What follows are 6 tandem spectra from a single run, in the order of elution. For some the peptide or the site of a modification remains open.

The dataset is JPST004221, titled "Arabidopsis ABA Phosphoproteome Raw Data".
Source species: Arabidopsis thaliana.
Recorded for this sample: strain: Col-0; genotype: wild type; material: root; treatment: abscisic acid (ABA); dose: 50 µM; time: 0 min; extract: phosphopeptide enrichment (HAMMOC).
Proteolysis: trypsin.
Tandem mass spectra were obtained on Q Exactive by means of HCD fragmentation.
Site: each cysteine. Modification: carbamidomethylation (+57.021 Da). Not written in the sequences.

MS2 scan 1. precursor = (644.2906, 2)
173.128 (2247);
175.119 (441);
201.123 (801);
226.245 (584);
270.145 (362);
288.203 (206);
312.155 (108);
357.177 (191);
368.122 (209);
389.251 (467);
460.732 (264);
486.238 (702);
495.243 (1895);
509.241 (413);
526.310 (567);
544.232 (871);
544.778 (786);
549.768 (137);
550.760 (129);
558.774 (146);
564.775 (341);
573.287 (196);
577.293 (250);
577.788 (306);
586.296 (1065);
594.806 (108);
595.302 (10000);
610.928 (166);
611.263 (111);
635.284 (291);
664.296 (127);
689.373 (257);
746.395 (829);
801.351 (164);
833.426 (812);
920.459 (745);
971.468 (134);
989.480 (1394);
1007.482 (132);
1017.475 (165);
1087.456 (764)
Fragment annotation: 175.119 y(1)+, 288.203 y(2)+, 389.251 y(3)+, 526.310 y(4)+, 689.373 y(5)+, 746.395 y(6)+, 833.426 y(7)+, 920.459 y(8)+, 460.732 y(8)++, 1087.456 y(9)+, 544.232 y(9)++, 201.123 b(2)+, 368.122 b(3)+, 989.480 y(9)-H3PO4+, 495.243 y(9)-H3PO4++, 544.778 y(10)-H3PO4++, 270.145 b(3)-H3PO4+, 357.177 b(4)-H3PO4+, 664.296 b(7)-H3PO4+, 801.351 b(8)-H3PO4+, 173.128 a(2)+, 595.302 p-H3PO4++, 635.284 p-H2O++
Top candidate: TVS[Phospho]SSGYHTLR 99%
Mass error: +0.8 ppm
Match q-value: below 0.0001
Stretches of unproven order: T1-V2

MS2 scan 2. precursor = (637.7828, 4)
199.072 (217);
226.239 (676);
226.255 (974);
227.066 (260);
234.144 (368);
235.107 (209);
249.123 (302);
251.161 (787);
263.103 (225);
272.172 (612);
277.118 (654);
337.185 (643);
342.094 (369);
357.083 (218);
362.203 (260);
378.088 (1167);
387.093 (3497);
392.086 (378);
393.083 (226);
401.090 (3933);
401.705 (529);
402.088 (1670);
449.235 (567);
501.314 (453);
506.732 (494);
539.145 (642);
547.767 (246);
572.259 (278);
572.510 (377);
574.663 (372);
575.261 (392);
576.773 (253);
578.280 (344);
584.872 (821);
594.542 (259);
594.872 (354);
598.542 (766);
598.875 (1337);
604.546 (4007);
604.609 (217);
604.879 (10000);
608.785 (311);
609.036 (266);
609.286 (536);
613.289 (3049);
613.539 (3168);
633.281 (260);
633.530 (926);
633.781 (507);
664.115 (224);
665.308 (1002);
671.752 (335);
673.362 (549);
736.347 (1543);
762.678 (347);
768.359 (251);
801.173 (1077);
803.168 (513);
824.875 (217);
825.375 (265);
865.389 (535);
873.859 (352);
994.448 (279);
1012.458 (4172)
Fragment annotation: 272.172 y(2)+, 501.314 y(4)+, 251.161 y(4)++, 673.362 y(6)+, 337.185 y(6)++, 401.705 y(7)++, 762.678 y(19)+++, 572.259 y(19)++++, 263.103 b(2)+, 873.859 b(14)++, 824.875 b(14)-H3PO4++, 235.107 a(2)+, 613.289 p-H3PO4++++, 633.281 p-H2O++++, 633.530 p-NH3++++, 572.510 y(19)++++ M+1, 613.539 p-H3PO4++++ M+1, 633.781 p-NH3++++ M+1, 825.375 b(14)-H3PO4++ M+1
Top candidate: FDTSHRNSYKES[Phospho]VDEGDTKPR 45% or FDTSHRNS[Phospho]YKESVDEGDTKPR 15% or FDTS[Phospho]HRNSYKESVDEGDTKPR 15% or FDT[Phospho]SHRNSYKESVDEGDTKPR 5%

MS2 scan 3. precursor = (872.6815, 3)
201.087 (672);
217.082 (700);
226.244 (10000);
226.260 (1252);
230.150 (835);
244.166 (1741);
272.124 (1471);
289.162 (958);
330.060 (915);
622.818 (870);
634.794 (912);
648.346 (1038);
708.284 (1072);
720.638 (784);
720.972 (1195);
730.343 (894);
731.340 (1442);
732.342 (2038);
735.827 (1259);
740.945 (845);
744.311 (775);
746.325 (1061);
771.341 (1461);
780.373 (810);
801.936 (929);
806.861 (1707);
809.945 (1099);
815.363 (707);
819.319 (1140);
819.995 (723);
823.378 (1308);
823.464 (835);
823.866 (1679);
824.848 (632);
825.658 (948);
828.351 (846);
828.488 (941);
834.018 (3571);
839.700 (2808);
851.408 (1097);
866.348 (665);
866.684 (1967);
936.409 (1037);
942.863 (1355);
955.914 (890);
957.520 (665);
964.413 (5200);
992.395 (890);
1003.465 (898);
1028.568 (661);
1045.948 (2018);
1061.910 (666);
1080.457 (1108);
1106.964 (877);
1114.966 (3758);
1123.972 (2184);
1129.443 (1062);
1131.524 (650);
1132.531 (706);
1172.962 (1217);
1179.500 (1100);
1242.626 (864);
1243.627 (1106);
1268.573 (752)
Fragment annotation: 1003.465 y(8)+, 1131.524 y(9)+, 1268.573 y(10)+, 634.794 y(10)++, 735.827 y(12)++, 771.341 y(13)++, 806.861 y(14)++, 964.413 y(17)++, 1045.948 y(18)++, 1129.443 y(19)++, 1172.962 y(20)++, 272.124 b(3)+, 823.378 y(7)-NH3+, 955.914 y(17)-NH3++, 1080.457 y(19)-H3PO4++, 1123.972 y(20)-H3PO4++, 866.684 p-H2O+++, 1132.531 y(9)+ M+1
Top candidate: AAESS[Phospho]YGEEAASDHQYGEVNHER 85%
Mass error: +1.1 ppm
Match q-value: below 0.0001
Stretches of unproven order: A1-E3, G7-E9, S12-D13, Y16-R23

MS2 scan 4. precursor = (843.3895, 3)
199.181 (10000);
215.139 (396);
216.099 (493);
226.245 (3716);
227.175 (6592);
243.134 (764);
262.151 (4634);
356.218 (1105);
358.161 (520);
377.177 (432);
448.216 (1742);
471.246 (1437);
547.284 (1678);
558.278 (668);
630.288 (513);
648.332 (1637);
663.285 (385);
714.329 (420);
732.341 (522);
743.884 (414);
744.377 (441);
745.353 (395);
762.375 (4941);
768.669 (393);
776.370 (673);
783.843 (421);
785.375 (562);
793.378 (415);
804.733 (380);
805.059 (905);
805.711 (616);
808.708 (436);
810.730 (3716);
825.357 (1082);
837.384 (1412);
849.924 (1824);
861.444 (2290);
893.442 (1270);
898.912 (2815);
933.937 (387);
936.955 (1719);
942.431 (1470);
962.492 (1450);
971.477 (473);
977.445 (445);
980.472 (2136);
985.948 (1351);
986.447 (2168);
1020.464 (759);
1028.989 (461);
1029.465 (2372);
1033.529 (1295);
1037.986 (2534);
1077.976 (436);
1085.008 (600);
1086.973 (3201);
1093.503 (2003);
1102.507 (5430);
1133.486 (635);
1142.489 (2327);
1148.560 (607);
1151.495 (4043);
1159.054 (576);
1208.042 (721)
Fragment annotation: 262.151 y(2)+, 377.177 y(3)+, 448.216 y(4)+, 547.284 y(5)+, 648.332 y(6)+, 762.375 y(7)+, 861.444 y(8)+, 962.492 y(9)+, 1033.529 y(10)+, 1148.560 y(11)+, 898.912 y(16)++, 942.431 y(17)++, 985.948 y(18)++, 1029.465 y(19)++, 1086.973 y(20)++, 1151.495 y(21)++, 1208.042 y(22)++, 227.175 b(2)+, 356.218 b(3)+, 471.246 b(4)+, 558.278 b(5)+, 732.341 b(7)+, 783.843 b(14)++, 216.099 y(4)-NH3++, 745.353 y(7)-NH3+, 743.884 y(14)-H3PO4++, 849.924 y(16)-H3PO4++, 893.442 y(17)-H3PO4++, 936.955 y(18)-H3PO4++, 980.472 y(19)-H3PO4++, 1020.464 y(19)-H2O++, 1037.986 y(20)-H3PO4++, 1077.976 y(20)-H2O++, 1102.507 y(21)-H3PO4++, 1142.489 y(21)-H2O++, 1159.054 y(22)-H3PO4++, 714.329 b(7)-H2O+, 785.375 b(15)-H3PO4++, 825.357 b(15)-H2O++, 199.181 a(2)+, 810.730 p-H3PO4+++, 837.384 p-H2O+++, 215.139 internal LE-CO, 243.134 internal LE, 358.161 internal LED, 986.447 y(18)++ M+1
Top candidate: LLEDSSSPDRLS[Phospho]DATVNTVADSR 99%
Mass error: +1.1 ppm
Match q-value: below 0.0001
Stretches of unproven order: P8-S12, S22-R23

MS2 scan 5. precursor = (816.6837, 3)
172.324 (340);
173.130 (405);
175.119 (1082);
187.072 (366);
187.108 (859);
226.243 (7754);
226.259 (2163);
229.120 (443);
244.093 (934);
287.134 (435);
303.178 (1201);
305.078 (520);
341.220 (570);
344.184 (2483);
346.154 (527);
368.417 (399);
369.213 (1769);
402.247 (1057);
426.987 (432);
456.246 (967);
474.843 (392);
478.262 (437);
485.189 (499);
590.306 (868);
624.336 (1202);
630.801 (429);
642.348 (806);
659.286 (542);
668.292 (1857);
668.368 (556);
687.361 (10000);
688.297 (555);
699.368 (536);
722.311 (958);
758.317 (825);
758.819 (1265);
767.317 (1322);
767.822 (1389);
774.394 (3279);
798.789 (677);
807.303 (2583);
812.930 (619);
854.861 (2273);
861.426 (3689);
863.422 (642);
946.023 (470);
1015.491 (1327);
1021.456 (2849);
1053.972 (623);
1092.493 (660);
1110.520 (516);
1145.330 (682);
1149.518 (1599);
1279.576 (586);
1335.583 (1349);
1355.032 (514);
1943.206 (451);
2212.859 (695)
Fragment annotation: 175.119 y(1)+, 303.178 y(2)+, 402.247 y(3)+, 590.306 y(5)+, 687.361 y(6)+, 344.184 y(6)++, 774.394 y(7)+, 861.426 y(8)+, 1021.456 y(9)+, 1092.493 y(10)+, 1149.518 y(11)+, 1335.583 y(13)+, 668.292 y(13)++, 854.861 y(17)++, 187.108 b(2)+, 659.286 y(13)-H2O++, 369.213 b(4)-H3PO4+, 456.246 b(5)-H3PO4+, 642.348 b(7)-H3PO4+, 722.311 b(7)-H2O+, 699.368 b(8)-H3PO4+, 1015.491 b(11)-H3PO4+, 187.072 internal GE, 244.093 internal GEG
Top candidate: SVS[Phospho]LSSVGCGVGEGACSSPGMVQR 50% or SVSLS[Phospho]SVGCGVGEGACSSPGMVQR 35% or SVSLSS[Phospho]VGCGVGEGACSSPGMVQR 5%

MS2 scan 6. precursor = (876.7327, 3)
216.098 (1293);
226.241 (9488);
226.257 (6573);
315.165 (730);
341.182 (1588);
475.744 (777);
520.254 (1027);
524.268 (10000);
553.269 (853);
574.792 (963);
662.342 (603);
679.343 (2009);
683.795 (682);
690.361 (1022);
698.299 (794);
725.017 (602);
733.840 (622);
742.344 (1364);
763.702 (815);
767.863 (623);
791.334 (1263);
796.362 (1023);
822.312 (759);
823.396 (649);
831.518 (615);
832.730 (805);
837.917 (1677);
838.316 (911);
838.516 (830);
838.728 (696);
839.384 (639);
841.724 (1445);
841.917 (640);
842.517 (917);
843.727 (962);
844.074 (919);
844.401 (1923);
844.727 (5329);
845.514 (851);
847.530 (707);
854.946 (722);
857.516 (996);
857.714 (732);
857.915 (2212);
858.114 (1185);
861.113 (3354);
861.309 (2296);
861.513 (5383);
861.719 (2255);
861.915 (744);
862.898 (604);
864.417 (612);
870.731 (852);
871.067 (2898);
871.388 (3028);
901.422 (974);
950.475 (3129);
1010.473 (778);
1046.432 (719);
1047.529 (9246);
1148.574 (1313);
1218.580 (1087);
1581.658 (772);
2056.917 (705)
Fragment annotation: 520.254 y(5)+, 690.361 y(7)+, 950.475 y(9)+, 475.744 y(9)++, 1047.529 y(10)+, 524.268 y(10)++, 1148.574 y(11)+, 574.792 y(11)++, 1581.658 b(15)+, 341.182 b(4)-H3PO4+, 679.343 b(8)-H3PO4+, 844.074 p-H3PO4+++, 870.731 p-H2O+++, 844.401 p-H3PO4+++ M+1
Top candidate: LSAS[Phospho]PGPSPSNQYNTPPYGIGNMAK 55% or LSASPGPS[Phospho]PSNQYNTPPYGIGNMAK 20% or LS[Phospho]ASPGPSPSNQYNTPPYGIGNMAK 10%